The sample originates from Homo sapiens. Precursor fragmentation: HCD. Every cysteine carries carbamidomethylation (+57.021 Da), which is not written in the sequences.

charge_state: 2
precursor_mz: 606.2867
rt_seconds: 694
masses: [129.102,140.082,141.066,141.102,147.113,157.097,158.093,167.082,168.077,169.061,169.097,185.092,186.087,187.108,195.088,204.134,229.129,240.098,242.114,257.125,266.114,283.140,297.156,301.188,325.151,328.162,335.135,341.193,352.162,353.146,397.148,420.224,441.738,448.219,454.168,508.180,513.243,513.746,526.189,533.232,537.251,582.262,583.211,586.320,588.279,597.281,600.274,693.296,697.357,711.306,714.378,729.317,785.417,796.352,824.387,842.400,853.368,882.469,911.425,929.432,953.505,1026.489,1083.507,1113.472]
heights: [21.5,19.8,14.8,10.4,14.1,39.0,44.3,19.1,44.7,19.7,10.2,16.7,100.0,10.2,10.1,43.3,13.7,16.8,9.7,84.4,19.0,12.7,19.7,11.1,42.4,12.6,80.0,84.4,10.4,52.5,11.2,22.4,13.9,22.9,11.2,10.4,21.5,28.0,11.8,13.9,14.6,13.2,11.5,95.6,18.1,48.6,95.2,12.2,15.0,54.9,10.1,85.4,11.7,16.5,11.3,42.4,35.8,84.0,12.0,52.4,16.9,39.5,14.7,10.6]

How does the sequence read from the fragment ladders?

At charge 2+, a precursor m/z of 606.2867 gives a neutral mass of 1210.559 Da.

y series, read from the C-terminus, beginning at water plus a proton (19.018):
y1 147.113: +128.095 = K
y2 204.134: +57.021 = G
y3 341.193: +137.059 = H
y5 513.243: +172.050 = a gap that could be D + G
y6 600.274: +87.031 = S
y7 729.317: +129.043 = E
y8 842.400: +113.083 = L/I
y9 929.432: +87.032 = S
y10 1026.489: +97.057 = P
y11 1083.507: +57.018 = G
Between the last y ion and the whole peptide (MH+): 128.06 = Q

From the N-terminus, the b series, with one proton (1.007) as its origin:
b2 186.087: +185.080 = a gap that could be A + N, or G + Q
b3 283.140: +97.053 = P

Result: QGPSLES[gap 172.050]HGK, incomplete where a mass is shown. Read L as L or I.

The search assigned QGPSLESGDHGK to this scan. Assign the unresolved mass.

GD weighs 172.048, for the gap of 172.050.
Total: 1210.558 Da calculated, 1210.559 Da from the precursor.

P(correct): 99%
Ions assigned: 129.102 y1-H2O, 147.113 y1, 157.097 int PS-CO, 158.093 a2, 167.082 int PS-H2O, 168.077 b2-H2O, 169.061 b2-NH3, 185.092 int PS, 186.087 b2, 187.108 y2-NH3, 195.088 int HG, 204.134 y2, 242.114 int GPS, 266.114 b3-NH3, 283.140 b3, 341.193 y3, 352.162 b4-H2O, 353.146 b4-NH3, 397.148 int SGDH, 513.243 y5, 513.746 y10++, 533.232 b11++, 582.262 y6-H2O, 597.281 p-H2O++, 600.274 y6, 711.306 y7-H2O, 729.317 y7, 824.387 y8-H2O, 842.400 y8, 853.368 b9-H2O, 911.425 y9-H2O, 929.432 y9, 1026.489 y10, 1083.507 y11
Another precursor seems to contribute: NAAAPAQPSTGPK [z=2] - 257.125 b3, 301.188 y3, 328.162 b4, 586.320 y6, 714.378 y7, 785.417 y8, 882.469 y9, 953.505 y10